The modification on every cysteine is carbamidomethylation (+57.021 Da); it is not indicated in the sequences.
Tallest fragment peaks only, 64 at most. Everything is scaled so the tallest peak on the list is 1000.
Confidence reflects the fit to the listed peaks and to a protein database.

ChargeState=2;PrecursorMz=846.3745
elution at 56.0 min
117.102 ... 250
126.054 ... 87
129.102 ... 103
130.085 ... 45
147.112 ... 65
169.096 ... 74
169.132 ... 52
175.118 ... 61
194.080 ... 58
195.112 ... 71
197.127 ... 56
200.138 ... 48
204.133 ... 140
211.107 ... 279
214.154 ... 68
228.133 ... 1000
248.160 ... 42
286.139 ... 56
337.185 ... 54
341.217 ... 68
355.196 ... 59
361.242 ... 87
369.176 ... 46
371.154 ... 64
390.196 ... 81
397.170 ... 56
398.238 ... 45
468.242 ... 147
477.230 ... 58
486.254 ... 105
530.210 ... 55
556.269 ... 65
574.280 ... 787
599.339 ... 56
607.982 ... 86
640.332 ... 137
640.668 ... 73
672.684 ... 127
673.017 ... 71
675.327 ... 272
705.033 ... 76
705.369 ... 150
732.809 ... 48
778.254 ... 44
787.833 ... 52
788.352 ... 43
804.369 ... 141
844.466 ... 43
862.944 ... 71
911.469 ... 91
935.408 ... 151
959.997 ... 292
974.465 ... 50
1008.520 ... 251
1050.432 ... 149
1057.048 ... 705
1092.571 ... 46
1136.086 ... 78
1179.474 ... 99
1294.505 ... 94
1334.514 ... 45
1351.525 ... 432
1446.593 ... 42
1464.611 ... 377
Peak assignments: y1-H2O = 129.102, y1-NH3 = 130.085, y1 = 147.112, a2 = 200.138, y2 = 204.133, b2-NH3 = 211.107, b2 = 228.133, IGD internal = 286.139, b3 = 341.217, PSGE internal = 371.154, y4 = 390.196, b4 = 398.238, y5 = 477.230, y6-H2O = 556.269, y6 = 574.280, y7 = 675.327, y14++ = 732.809, y15-H2O++ = 787.833, y8 = 804.369, y9 = 935.408, y10 = 1050.432, y11 = 1179.474, y12 = 1294.505, y13 = 1351.525, y14-H2O = 1446.593, y14 = 1464.611
ID: VQIGDEDMETPSGEGK
Match probability: 0.99
Modifications: none
Formula: C68H110N18O30S
Mass error: -0.7 ppm
Backbone bonds with an ion: 13 of 15
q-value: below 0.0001
Source protein: Sp3b transcription factor (A0A671YJP7)
Location: 467-482
Residues whose order the peaks leave open: V1-Q2, G13-E14

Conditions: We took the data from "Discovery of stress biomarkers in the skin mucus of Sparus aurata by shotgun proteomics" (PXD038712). The sample is from Sparus aurata. Proteolysis: trypsin. Measurements were performed with Q Exactive as the instrument.